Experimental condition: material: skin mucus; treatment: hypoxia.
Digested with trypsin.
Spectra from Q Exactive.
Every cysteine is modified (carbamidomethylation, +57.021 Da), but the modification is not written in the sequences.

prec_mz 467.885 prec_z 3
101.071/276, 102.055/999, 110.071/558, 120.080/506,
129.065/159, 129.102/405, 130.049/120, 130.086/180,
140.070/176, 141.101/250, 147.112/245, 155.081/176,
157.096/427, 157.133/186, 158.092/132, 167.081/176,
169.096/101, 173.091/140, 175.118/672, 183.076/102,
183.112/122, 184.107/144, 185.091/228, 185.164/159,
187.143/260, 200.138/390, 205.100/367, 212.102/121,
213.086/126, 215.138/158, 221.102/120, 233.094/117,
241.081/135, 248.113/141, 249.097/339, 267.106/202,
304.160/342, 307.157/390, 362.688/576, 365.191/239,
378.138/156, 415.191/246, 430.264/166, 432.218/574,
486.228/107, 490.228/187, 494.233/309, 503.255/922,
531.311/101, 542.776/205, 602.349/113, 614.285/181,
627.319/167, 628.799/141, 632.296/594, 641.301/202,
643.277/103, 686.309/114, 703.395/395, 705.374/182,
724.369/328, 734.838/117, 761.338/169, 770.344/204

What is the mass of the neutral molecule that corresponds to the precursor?
Result 1400.633 Da; calc: (m/z − 1.00728) × 3.

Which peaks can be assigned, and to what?
y1 +R 175.118
y2 +E 304.160
y3 +Q 432.218
y4 +A 503.255
y5 +E 632.296
y6 +E 761.338
b3 +VQH 365.191
b4 +E 494.233
b5 +F 641.301
b6 +E 770.344
y1-17 158.092
y3-17 415.191
y4-17 486.228
y5-18 614.285
y10-17^2 643.277
a2 200.138
imm(Q) 101.071
imm(E) 102.055
imm(H) 110.071
imm(F) 120.080

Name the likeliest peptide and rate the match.
VQHEFEEAQER [99%]